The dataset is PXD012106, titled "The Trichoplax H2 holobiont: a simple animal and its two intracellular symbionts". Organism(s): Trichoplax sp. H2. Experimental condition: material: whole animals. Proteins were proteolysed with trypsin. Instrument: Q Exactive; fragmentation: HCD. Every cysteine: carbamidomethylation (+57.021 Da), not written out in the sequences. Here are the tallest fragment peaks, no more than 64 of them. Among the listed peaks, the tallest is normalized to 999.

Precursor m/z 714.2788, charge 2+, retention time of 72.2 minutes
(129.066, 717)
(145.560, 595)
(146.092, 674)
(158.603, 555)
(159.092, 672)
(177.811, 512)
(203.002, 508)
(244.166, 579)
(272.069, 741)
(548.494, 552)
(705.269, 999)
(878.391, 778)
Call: QCTCMNDGQWK [60%] or other [40%]
Assignments: 878.391: y7, 272.069: b2-NH3, 705.269: parent-H2O^2+, 159.092: imm. W